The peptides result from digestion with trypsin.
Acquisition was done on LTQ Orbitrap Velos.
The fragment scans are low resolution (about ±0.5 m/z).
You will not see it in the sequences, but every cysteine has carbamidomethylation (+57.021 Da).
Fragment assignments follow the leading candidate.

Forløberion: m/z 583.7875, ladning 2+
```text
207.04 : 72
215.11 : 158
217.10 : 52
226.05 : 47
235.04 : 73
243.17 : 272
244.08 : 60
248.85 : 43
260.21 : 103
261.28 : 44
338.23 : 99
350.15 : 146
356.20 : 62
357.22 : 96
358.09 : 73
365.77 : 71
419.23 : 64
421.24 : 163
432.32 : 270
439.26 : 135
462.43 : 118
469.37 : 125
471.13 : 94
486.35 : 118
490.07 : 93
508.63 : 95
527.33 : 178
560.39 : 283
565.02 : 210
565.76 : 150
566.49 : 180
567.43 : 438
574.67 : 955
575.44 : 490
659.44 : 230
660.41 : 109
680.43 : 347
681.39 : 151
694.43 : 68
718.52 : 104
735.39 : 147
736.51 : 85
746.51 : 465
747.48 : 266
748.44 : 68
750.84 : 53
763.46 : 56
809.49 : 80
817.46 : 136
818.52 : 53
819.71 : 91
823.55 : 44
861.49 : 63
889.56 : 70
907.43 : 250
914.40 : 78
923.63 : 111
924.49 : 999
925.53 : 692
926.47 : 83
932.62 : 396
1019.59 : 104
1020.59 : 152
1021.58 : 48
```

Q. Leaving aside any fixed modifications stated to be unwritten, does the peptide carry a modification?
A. None.

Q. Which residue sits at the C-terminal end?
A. Lysine [K].

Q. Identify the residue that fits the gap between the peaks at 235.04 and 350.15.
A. With a residue mass of 115.03, aspartate (D) matches the gap of 115.11.

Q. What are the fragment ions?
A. y2 at 260.21 | y4 at 432.32 | y5 at 560.39 | y6 at 659.44 | y7 at 746.51 | y8 at 817.46 | y9 at 932.62 | y10 at 1019.59 | b2 at 235.04 | b3 at 350.15 | b4 at 421.24 | b7 at 735.39 | b9 at 907.43 | b10 at 1020.59 | b2-H2O at 217.10 | b9-H2O at 889.56 | a2 at 207.04 | p-H2O++ at 574.67 | y6 iso1 at 660.41 | b7 iso1 at 736.51 | y7 iso1 at 747.48 | y8 iso1 at 818.52 | b10 iso1 at 1021.58

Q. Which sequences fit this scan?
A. {"FSDASVQGDIK": "99%"}

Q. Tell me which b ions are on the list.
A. b2, b3, b4, b7, b9 and b10.